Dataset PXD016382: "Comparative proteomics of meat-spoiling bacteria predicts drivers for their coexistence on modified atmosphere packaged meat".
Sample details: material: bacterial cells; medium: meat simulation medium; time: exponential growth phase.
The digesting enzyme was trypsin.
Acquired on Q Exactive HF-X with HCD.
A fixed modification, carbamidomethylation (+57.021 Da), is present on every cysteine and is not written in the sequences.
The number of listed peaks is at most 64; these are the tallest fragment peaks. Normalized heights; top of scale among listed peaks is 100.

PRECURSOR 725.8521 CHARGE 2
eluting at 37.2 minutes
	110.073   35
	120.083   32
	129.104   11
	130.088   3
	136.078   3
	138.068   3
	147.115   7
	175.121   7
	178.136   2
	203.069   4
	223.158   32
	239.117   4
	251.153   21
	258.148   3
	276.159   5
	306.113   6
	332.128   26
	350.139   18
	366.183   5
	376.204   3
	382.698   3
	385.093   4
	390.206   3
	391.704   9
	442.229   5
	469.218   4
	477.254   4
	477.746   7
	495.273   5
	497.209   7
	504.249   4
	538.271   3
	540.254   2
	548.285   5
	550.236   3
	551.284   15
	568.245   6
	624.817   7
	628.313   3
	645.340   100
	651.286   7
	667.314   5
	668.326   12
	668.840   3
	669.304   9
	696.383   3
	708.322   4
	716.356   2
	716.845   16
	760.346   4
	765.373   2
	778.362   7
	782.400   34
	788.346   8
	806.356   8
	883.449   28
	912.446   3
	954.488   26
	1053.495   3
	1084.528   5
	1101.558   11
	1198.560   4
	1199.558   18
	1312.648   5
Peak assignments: 110.073 [imm H]; 120.083 [imm F]; 175.121 [y1]; 203.069 [b2]; 239.117 [int TH]; 332.128 [b3-H2O]; 350.139 [b3]; 366.183 [int FFA]; 382.698 [y7-H2O++]; 391.704 [y7++]; 442.229 [y8++]; 469.218 [a4]; 477.746 [y9++]; 497.209 [b4]; 540.254 [a5]; 548.285 [y5]; 550.236 [b5-H2O]; 551.284 [y10++]; 568.245 [b5]; 624.817 [y11++]; 628.313 [y6-NH3]; 645.340 [y6]; 651.286 [b6-H2O]; 716.845 [prec-H2O++]; 765.373 [y7-NH3]; 778.362 [a7]; 782.400 [y7]; 788.346 [b7-H2O]; 806.356 [b7]; 883.449 [y8]; 954.488 [y9]; 1084.528 [y10-NH3]; 1101.558 [y10]
Best hit: DSFFATHPATSNR
ID confidence: secure
Runners-up: none in contention
Theoretical neutral mass: 1449.6637 Da; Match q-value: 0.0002; Measured neutral mass: 1449.690 Da